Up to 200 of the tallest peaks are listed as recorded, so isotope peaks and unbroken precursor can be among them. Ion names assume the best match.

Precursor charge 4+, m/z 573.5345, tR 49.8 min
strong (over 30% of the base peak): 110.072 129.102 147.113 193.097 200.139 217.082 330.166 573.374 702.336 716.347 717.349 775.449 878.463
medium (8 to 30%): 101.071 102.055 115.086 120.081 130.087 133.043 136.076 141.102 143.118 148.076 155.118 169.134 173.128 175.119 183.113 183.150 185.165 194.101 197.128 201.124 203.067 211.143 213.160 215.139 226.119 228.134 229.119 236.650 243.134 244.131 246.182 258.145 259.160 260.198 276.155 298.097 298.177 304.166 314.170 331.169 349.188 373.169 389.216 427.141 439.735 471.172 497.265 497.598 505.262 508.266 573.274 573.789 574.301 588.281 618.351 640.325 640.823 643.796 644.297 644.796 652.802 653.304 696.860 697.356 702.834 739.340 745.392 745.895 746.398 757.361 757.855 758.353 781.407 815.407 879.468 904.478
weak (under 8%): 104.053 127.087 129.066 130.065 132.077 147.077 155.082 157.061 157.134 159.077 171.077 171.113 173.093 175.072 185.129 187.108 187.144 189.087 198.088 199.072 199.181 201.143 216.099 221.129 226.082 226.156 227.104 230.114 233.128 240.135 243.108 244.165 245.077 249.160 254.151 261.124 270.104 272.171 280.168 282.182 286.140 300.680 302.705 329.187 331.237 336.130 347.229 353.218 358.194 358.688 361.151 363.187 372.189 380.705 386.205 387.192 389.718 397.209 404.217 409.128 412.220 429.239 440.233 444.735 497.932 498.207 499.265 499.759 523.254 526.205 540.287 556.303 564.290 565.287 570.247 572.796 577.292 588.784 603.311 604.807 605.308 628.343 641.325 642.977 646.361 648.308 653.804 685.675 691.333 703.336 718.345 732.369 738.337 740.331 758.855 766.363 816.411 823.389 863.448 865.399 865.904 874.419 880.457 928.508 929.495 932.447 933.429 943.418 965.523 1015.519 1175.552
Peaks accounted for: 193.097 = a1 | 878.463 = y7 | 129.102 = y1-H2O | 147.113 = y1 | 110.072 = imm H | 702.336 = y11^2+ | 349.188 = b2 | 879.468 = y7 13C | 130.087 = y1-NH3 | 643.796 = y10-H2O^2+ | 652.802 = y10^2+ | 136.076 = imm Y | 101.071 = imm Q | 757.855 = y12-NH3^2+ | 588.281 = y9^2+ | 702.834 = y11^2+ 13C | 653.304 = y10^2+ 13C | 439.735 = y7^2+ | 758.353 = y12-NH3^2+ 13C | 644.297 = y10-H2O^2+ 13C | 258.145 = y2-H2O | 505.262 = y4 | 508.266 = y8^2+ | 618.351 = y5 | 276.155 = y2 | 102.055 = imm E | 194.101 = a1 13C | 644.796 = y10-H2O^2+ 13C2 | 781.407 = y6 | 298.177 = internal-PVT | 757.361 = y12-H2O^2+ | 427.141 = internal-EC(cam)H | 133.043 = imm C(cam) | 244.131 = y4-H2O^2+ | 409.128 = internal-EC(cam)H-H2O | 703.336 = y11^2+ 13C2 | 372.189 = b6-NH3^2+ | 387.192 = y3-NH3 | 280.168 = internal-PVT-H2O | 440.233 = y7^2+ 13C | 588.784 = y9^2+ 13C | 526.205 = internal-VEC(cam)H | 766.363 = y12^2+ | 412.220 = internal-PVTN | 1015.519 = y8 | 380.705 = b6^2+ | 646.361 = b5 | 865.399 = y14-NH3^2+ | 865.904 = y14-NH3^2+ 13C | 444.735 = b7^2+ | 823.389 = y13^2+ | 653.804 = y10^2+ 13C2 | 603.311 = internal-PYLTQ | 1175.552 = y9 | 758.855 = y12-NH3^2+ 13C2 | 386.205 = y3-H2O | 628.343 = b5-H2O | 404.217 = y3
Sequences that fit:
  (cam)-YKPVTNQVEC(cam)HPYLTQEK: more likely than not, 75%
Neutral mass: 2290.109 Da

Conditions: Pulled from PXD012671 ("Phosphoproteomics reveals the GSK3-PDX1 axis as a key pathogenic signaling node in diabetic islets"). The study's record names Homo sapiens and Mus musculus. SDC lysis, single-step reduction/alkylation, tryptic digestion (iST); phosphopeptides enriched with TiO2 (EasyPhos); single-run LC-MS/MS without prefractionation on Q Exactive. Experimental condition: material: pancreatic islets. Digestion was done with trypsin. Recorded with HCD fragmentation (instrument: Q Exactive).